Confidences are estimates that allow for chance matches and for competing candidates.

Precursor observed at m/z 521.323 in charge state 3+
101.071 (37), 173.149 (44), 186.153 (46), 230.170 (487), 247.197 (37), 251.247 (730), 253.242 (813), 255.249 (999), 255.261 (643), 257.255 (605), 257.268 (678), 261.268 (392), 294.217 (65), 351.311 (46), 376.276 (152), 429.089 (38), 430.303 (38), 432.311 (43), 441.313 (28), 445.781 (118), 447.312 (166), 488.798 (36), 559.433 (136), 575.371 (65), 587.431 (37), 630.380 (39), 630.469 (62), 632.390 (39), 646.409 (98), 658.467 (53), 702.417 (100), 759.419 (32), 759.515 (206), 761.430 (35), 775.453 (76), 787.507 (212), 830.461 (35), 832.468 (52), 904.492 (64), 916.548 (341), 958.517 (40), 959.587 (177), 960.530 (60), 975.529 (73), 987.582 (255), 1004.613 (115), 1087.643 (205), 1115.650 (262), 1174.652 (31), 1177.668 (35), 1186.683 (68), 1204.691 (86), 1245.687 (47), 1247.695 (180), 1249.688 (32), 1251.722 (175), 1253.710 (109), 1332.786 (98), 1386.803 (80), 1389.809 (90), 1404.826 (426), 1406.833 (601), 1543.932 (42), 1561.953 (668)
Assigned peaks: 376.28 y1 +K[TMT6plex], 447.31 y2 +A, 575.37 y3 +Q, 646.41 y4 +A, 775.45 y5 +E, 904.49 y6 +E, 975.53 y7 +A, 587.43 b1 +[TMT6plex]-K[TMT6plex], 294.22 b1++, 658.47 b2 +A, 787.51 b3 +E, 916.55 b4 +E, 987.58 b5 +A, 1115.65 b6 +Q, 1186.68 b7 +A, 559.43 a1, 630.47 a2, 759.52 a3, 959.59 a5, 1561.95 p, 101.07 immonium Q, 230.17 intact tag
Proposed peptide: [TMT6plex]-K[TMT6plex]AEEAQAK[TMT6plex] (confidence 0.99)
Mods: a TMT 6/10/11-plex tag on the N-terminus, a TMT 6/10/11-plex tag on K1 and a TMT 6/10/11-plex tag on K8
Elemental formula: C60[13C]12H123N14[15N]3O20
Calculated mass: 1560.9444 Da
Source protein: Pdgfa associated protein 1a (A0A3Q2GRW8)
Residues: 148-155
Precursor neutral mass: 1560.947 Da
Order not fixed by the main ion series: none

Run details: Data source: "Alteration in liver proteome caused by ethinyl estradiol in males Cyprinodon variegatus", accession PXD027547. The origin of the sample is Cyprinodon variegatus. Experimental condition: run type: fraction series; material: liver; sex: male; TMT mix: 5 ethinyl estradiol 100 ng/L pools and 5 solvent control (DMSO) pools; time: 7 days exposure. Protease used: trypsin. The mass spectrometer used for acquisition was LTQ Orbitrap Elite.